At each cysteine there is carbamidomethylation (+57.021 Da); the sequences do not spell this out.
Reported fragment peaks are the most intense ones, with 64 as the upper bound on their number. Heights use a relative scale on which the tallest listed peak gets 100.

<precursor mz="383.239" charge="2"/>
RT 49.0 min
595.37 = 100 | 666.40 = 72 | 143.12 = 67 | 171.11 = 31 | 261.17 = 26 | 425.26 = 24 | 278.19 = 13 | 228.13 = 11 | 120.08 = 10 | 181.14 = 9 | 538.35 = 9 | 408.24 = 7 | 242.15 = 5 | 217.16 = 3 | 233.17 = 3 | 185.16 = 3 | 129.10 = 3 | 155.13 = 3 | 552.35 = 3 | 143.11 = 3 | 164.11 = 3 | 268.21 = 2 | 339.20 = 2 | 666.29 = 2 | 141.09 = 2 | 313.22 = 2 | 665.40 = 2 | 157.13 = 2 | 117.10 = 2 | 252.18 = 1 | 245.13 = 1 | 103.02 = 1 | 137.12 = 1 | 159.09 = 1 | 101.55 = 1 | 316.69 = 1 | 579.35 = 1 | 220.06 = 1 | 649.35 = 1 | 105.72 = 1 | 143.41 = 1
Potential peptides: {"VAGIFPR(+6)": "99%"}
Modified residues: a heavy SILAC label on R7
Calculated monoisotopic mass: 764.4640 Da
Bonds covered: 6 of 6
Organism: Homo sapiens
Annotated peaks: imm(F) at 120.08 | a2 at 143.12 | y1-NH3 at 164.11 | b2 at 171.11 | y1 at 181.14 | b3 at 228.13 | internal AGI at 242.15 | internal FP at 245.13 | y2-NH3 at 261.17 | y2 at 278.19 | y3-NH3 at 408.24 | y3 at 425.26 | y4 at 538.35 | y5 at 595.37 | y6 at 666.40

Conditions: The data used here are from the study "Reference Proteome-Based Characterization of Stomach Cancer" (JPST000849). The sample was taken from Homo sapiens. Conditions of this sample: strain: MKN-45; material: cells; health: stomach cancer; fraction: fraction 7. The protease here was trypsin. The spectra come from Q Exactive, and fragmentation was by HCD.